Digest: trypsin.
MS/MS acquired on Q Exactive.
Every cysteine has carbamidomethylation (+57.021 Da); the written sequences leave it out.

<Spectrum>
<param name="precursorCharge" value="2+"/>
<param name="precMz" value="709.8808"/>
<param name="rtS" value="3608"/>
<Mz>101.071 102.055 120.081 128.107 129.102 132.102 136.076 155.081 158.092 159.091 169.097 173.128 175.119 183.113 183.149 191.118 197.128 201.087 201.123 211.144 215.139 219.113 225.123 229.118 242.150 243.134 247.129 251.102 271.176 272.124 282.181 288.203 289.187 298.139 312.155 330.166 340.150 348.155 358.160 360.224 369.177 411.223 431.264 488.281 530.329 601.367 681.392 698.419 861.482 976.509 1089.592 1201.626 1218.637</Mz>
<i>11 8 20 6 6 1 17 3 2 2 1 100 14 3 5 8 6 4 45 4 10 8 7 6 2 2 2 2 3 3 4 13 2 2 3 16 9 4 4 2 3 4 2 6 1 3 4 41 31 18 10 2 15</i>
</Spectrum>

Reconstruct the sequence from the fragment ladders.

The precursor ion at m/z 709.8808 carries charge 2+, so its neutral mass is 1417.747 Da.

y ladder from the C-terminus, baseline water + proton = 19.018:
y1 175.119: +156.101 = R
y2 288.203: +113.084 = L/I
y4 488.281: +200.078 = a gap, perhaps A + E
y5 601.367: +113.086 = L/I
y6 698.419: +97.052 = P
y7 861.482: +163.063 = Y
y8 976.509: +115.027 = D
y9 1089.592: +113.083 = L/I
y10 1218.637: +129.045 = E
MH+ - last y ion: 200.12 = a gap, perhaps L/I + S, or T + V

Stepping through the b ions from the N-terminus, beginning from a proton (1.007):
b2 201.123: +200.116 = a gap, perhaps L/I + S, or T + V
b3 330.166: +129.043 = E

Partial sequence: (200.116 Da)ELDYPL(200.078 Da)LR. L = Leu or Ile.

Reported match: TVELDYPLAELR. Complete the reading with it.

The gap of 200.116 is TV, calculated 200.116.
The gap of 200.078 is AE, calculated 200.080.
Calculated mass 1417.745 Da; observed 1417.747 Da.

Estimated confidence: very strong
Assignments: 175.119 [y1]; 288.203 [y2]; 488.281 [y4]; 601.367 [y5]; 698.419 [y6]; 861.482 [y7]; 976.509 [y8]; 1089.592 [y9]; 1218.637 [y10]; 201.123 [b2]; 330.166 [b3]; 158.092 [y1-NH3]; 271.176 [y2-NH3]; 681.392 [y6-NH3]; 183.113 [b2-H2O]; 312.155 [b3-H2O]; 173.128 [a2]; 183.149 [PL-CO internal]; 201.087 [AE internal]; 211.144 [PL internal]; 215.139 [EL-CO internal]; 225.123 [EL-H2O internal]; 229.118 [VE internal]; 243.134 [EL internal]; 282.181 [PLA internal]; 340.150 [ELD-H2O internal]; 358.160 [ELD internal]; 411.223 [PLAE internal]; 102.055 [immonium E]; 136.076 [immonium Y]